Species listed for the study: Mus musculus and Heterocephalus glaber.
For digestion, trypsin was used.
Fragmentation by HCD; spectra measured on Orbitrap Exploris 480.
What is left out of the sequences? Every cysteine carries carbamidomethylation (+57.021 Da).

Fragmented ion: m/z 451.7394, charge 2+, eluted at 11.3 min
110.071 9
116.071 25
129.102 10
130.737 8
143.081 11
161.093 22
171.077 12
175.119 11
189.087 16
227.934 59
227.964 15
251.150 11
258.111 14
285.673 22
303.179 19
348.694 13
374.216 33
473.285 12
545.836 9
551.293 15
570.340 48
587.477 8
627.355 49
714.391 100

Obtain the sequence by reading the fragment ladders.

Taking the precursor at m/z 451.7394 with its charge of 2+, we get a neutral mass of 901.464 Da.

y ions: C-terminus first, starting mass water plus a proton (19.018):
y1 175.119: +156.101 = R
y(n) 303.179: +128.060 = maybe Q, or A + G; order not shown
y(n) 374.216: +71.037 = A
y(n) 473.285: +99.069 = V
y(n) 570.340: +97.055 = P
y(n) 627.355: +57.015 = G
y(n) 714.391: +87.036 = S
Intact peptide (MH+) less the final y ion: 188.08 = maybe G + M, or S + T; order not shown

These singly charged ions give only part of the sequence: [188.08 Da]SGPVA[128.060 Da]R.

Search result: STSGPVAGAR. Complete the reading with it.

ST weighs 188.080, for the gap of 188.08.
GA weighs 128.059, for the gap of 128.060.
Its calculated mass is 901.462 Da, and the precursor gives 901.464.

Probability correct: 0.99
Annotated peaks: {"y_1": 175.119, "y_3": 303.179, "y_4": 374.216, "y_5": 473.285, "y_6": 570.340, "y_6++": 285.673, "y_7": 627.355, "y_8": 714.391, "b_2": 189.087, "y_8-H2O++": 348.694, "b_2-H2O": 171.077, "b_3-H2O": 258.111, "a_2": 161.093}